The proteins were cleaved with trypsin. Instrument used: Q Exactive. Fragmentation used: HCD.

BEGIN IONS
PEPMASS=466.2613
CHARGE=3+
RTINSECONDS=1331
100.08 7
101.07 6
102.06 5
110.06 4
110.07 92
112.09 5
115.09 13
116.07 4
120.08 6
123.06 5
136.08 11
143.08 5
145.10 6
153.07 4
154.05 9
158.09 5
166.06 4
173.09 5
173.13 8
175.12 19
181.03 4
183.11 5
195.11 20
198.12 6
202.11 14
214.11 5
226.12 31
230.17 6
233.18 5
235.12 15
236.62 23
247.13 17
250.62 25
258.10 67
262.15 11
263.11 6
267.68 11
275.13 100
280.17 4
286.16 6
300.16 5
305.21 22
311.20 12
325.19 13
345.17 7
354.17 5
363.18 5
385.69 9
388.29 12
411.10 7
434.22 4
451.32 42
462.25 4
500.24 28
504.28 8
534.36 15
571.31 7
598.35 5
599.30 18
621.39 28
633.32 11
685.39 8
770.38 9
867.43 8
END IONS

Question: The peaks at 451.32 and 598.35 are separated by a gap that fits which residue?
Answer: The gap equals 147.03 and corresponds to methionine (M) with oxidation, which has a residue mass of 147.04.

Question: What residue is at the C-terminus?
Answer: Lysine, symbol K.

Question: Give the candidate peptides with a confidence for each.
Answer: HHPQVLSM[+15.9949]K[+304.2071]
Confidence in the match: 0.99

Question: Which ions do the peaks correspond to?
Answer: b2 = 275.13 | imm. H = 110.07 | y1 = 451.32 | y3-CH4SO = 621.39 | b4 = 500.24 | b4^2 = 250.62 | whole tag = 305.21 | b5 = 599.30 | a2 = 247.13 | y2-CH4SO = 534.36 | PQV internal = 325.19 | y3 = 685.39 | a5 = 571.31 | imm. Q = 101.07 | b3-H2O = 354.17 | y2 = 598.35 | HPQ internal = 363.18 | b5^2 = 300.16 | HPQV internal = 462.25

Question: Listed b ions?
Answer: b2, b4 and b5.

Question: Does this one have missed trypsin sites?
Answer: It has none.